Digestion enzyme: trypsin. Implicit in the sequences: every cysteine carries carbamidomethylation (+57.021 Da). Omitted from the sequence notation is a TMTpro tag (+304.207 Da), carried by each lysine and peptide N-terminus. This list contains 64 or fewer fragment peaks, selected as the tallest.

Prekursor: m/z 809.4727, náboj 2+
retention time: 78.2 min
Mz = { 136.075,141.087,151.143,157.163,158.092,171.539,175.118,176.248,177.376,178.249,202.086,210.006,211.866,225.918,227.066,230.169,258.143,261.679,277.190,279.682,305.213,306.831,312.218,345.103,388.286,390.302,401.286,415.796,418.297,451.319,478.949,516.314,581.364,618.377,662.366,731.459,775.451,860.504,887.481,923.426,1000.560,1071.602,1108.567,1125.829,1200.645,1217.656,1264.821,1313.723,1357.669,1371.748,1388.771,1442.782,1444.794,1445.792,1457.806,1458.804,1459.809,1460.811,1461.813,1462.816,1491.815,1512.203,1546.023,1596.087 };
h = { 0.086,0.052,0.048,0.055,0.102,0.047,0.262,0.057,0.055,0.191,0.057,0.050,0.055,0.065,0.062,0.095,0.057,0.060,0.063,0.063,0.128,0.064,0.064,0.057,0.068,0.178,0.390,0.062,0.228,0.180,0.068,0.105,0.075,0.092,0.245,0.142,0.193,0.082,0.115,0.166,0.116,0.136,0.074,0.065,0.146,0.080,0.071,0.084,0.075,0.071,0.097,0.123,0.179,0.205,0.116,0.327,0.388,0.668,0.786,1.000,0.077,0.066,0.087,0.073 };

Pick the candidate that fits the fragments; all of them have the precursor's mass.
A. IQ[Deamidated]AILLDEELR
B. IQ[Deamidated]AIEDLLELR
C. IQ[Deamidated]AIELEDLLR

Pick C, IQ[Deamidated]AIELEDLLR. How many b and y ions does each candidate match? 8 for A, 9 for B and 12 for C.

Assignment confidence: confident, 99%
Ion assignments:
ion	m/z
y1-NH3	158.092
y1	175.118
cleaved tag	305.213
a1	390.302
y3	401.286
b1	418.297
y4	516.314
b3	618.377
b4	731.459
b5	860.504
y7	887.481
y8	1000.560
y9	1071.602
y10	1200.645
b8	1217.656
b9-NH3	1313.723